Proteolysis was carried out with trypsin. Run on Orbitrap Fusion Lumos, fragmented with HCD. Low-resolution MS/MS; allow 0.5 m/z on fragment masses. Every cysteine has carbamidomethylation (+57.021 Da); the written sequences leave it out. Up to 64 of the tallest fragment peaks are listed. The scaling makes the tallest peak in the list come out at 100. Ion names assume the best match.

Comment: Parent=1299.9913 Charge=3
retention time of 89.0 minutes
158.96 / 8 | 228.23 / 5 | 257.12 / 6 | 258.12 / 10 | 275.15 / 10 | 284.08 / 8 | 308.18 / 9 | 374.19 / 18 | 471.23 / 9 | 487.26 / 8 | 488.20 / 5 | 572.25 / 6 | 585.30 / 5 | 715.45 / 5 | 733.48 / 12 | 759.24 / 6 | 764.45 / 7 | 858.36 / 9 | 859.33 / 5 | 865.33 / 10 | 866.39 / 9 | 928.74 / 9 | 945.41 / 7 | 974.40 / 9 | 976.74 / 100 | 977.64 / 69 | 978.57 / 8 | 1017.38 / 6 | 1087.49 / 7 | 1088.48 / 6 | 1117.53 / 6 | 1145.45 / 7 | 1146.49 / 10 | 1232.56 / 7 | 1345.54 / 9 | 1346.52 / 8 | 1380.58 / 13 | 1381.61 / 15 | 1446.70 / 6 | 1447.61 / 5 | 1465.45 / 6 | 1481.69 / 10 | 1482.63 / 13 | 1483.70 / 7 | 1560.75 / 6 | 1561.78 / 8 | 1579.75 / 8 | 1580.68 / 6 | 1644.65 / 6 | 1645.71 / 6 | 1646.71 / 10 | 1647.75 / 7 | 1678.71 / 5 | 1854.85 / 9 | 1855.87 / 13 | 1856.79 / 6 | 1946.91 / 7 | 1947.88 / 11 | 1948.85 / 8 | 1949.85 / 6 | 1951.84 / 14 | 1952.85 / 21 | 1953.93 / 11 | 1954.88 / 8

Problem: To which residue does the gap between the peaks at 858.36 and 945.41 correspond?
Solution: Delta = 87.05; match: serine (S) (residue mass 87.03).

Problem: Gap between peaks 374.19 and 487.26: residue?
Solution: The residue matching the gap of 113.07 is leucine or isoleucine (L/I), residue mass 113.08.

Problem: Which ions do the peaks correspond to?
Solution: y2 = 275.15, y3 = 374.19, y4 = 487.26, y6 = 764.45, y7 = 865.33, y12 = 1380.58, y13 = 1481.69, y14 = 1644.65, y16 = 1854.85, y17 = 1951.84, y17^2+ = 976.74, b7 = 759.24, b8 = 858.36, b9 = 945.41, b11 = 1145.45, b12 = 1232.56, b13 = 1345.54, b14 = 1446.70, b16 = 1646.71, b18 = 1946.91, b18^2+ = 974.40, y2-H2O = 257.12, y2-NH3 = 258.12, y28-NH3^2+ or y28-H2O^2+ = 1561.78, imm(W) = 158.96, b8 isotope = 859.33, b13 isotope = 1346.52, b14 isotope = 1447.61, y14 isotope = 1645.71, b16 isotope = 1647.75, y16 isotope = 1855.87, b18 isotope = 1947.88

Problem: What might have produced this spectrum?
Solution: GPVKFDDVSAESITLSWNPPLYTGGCQITNYIVQK [very likely]

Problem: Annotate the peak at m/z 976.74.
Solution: You are looking at y17^2+ at m/z 976.74, which corresponds to the last 17 residues (PPLYTGGCQITNYIVQK), charge 2+.

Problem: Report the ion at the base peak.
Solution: m/z 976.74 is assigned as y17^2+, that is, the last 17 residues (PPLYTGGCQITNYIVQK), charge 2+.